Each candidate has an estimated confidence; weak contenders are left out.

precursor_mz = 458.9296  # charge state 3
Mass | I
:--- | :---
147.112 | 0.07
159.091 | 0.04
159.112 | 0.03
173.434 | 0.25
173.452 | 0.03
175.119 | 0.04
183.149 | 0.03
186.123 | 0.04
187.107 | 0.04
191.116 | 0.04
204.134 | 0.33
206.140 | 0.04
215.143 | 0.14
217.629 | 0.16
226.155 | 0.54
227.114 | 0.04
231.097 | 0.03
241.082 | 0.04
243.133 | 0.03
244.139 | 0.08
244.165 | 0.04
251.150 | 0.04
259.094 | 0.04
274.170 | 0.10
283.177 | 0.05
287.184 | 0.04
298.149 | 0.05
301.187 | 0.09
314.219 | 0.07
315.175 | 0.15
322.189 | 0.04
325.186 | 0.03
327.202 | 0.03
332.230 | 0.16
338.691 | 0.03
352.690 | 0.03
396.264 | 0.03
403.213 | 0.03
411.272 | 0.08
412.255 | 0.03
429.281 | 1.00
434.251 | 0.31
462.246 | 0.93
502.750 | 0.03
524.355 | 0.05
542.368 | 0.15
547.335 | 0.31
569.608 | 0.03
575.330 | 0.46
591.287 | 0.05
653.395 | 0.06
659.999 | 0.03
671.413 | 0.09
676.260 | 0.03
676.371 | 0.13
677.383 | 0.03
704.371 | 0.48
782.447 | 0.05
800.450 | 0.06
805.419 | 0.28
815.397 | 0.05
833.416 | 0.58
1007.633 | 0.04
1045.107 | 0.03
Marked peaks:
147.112 → y1
186.123 → y2-H2O
187.107 → y2-NH3
204.134 → y2
215.143 → y4²⁺
226.155 → int(PK)
227.114 → b2-NH3
231.097 → int(EE-CO)
241.082 → int(EE-H2O)
243.133 → int(IE)
244.139 → b2
259.094 → int(EE)
283.177 → int(PKG)
287.184 → a3
298.149 → b3-NH3
314.219 → y3-H2O
315.175 → b3
327.202 → y6-H2O²⁺
332.230 → y3
352.690 → b6²⁺
411.272 → y4-H2O
412.255 → y4-NH3
429.281 → y4
434.251 → a4
462.246 → b4
542.368 → y5
547.335 → a5
575.330 → b5
653.395 → y6-H2O
671.413 → y6
704.371 → b6
782.447 → y7-H2O
800.450 → y7
805.419 → a7
815.397 → b7-H2O
833.416 → b7
Sequences that fit:
- SRAFIEELPKGK, probability 99%
Modified residues: none; Elemental formula: C62H103N17O18; Monoisotopic mass: 1373.7667 Da; Error: +0.2 ppm; Matched intensity: 82%; Source protein: DNA gyrase subunit A (gyrA, Q18C90); Location: 243-254; Organism: Clostridioides difficile; Neutral mass: 1373.767 Da; Order taken from the database: S1-R2

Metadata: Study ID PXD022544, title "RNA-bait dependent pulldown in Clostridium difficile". The sample is from Clostridioides difficile 630. Bait RNAs coupled to adaptor-biotin streptavidin Dynabeads M-270; lysate applied, washed, eluted with LDS sample buffer; LC-MS/MS on Orbitrap Fusion. Sample details: strain: 630; material: cell lysate; extract: RNA-bait pull-down eluate (streptavidin beads). Enzyme used for proteolysis: trypsin. The instrument in this experiment was Orbitrap Fusion; ions were fragmented by HCD.